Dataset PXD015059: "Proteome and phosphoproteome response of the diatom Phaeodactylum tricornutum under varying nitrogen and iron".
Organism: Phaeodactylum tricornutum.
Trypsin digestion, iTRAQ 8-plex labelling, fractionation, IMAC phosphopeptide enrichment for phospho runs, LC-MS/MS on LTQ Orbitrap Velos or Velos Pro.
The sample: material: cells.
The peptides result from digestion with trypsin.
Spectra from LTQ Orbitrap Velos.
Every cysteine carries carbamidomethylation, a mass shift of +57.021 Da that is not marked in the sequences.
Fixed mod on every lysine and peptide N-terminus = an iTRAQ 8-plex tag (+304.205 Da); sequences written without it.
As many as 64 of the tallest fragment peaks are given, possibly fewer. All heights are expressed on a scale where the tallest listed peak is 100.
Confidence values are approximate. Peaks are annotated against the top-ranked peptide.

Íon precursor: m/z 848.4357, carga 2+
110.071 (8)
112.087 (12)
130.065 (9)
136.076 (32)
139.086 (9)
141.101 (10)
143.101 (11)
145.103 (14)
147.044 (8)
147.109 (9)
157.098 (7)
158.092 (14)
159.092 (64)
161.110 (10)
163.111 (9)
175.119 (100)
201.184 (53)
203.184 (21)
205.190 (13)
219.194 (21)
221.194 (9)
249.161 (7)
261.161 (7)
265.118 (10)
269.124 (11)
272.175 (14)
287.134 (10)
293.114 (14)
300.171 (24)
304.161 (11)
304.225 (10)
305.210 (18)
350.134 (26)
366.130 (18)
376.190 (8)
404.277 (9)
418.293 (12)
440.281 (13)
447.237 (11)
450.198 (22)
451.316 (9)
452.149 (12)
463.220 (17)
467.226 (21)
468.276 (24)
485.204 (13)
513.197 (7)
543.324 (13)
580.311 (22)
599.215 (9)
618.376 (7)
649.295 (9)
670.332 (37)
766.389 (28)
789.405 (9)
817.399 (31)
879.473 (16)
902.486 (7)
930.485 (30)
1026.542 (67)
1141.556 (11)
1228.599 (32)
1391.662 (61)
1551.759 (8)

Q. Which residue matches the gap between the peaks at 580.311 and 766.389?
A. Observed difference: 186.078. Matching residue: tryptophan (W). Residue mass: 186.079.

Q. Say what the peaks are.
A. 175.119 y(1) +R; 304.161 y(2) +E; 467.226 y(3) +Y; 580.311 y(4) +L; 766.389 y(5) +W; 879.473 y(6) +L; 1026.542 y(7) +F; 1141.556 y(8) +D; 1228.599 y(9) +S; 468.276 b(1) +Y; 670.332 b(3) +SD; 817.399 b(4) +F; 930.485 b(5) +L; 158.092 y(1)-NH3; 287.134 y(2)-NH3; 450.198 y(3)-NH3; 440.281 a(1); 789.405 a(4); 261.161 internal FL; 265.118 internal YE-CO; 272.175 internal LW-CO; 293.114 internal YE; 300.171 internal LW; 350.134 internal SDF; 447.237 internal FLW; 463.220 internal SDFL; 112.087 imm(R-NH3); 136.076 imm(Y); 159.092 imm(W); 305.210 intact tag

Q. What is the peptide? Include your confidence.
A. YSDFLWLYER
Confidence: 99%

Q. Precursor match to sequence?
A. Theoretical m/z = 848.4378, thus error = -2.5 ppm.

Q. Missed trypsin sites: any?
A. The peptide contains none.